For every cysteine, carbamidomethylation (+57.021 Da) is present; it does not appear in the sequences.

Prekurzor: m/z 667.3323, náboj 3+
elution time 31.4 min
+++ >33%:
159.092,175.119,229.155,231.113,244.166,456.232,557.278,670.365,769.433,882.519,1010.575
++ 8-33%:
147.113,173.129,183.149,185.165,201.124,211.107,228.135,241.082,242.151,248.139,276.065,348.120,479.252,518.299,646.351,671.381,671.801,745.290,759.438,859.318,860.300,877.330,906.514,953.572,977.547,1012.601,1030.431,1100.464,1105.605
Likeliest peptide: QFEEDNNIGAIVITGSHR, high
Modified residues: none; Molecular formula: C85H134N26O30; Theoretical neutral mass: 1998.9759 Da; Precursor error: -0.4 ppm; Explained intensity: 54%; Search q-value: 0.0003; Organism: Trichuris suis; Neutral mass: 1998.975 Da; Residues the ladder does not order: Q1-N7, G9-A10, G15-H17
Fragment ions:
175.119,y_1
228.135,int NI
242.151,int IGA
248.139,a_2
456.232,y_4
557.278,y_5
670.365,y_6
769.433,y_7
859.318,b_7-H2O
860.300,b_7-NH3
877.330,b_7
882.519,y_8
1010.575,y_10
1100.464,b_10-H2O

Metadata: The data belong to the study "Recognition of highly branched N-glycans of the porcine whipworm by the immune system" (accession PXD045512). Source species: Trichuris suis. SDS-PAGE band excised, reduced, alkylated, in-gel trypsin digestion; nano-LC on Acclaim PepMap C18 (25 cm) with acetonitrile/formic acid gradient; Q Exactive HF Orbitrap, positive mode, top-10 HCD data-dependent acquisition. Digest: trypsin.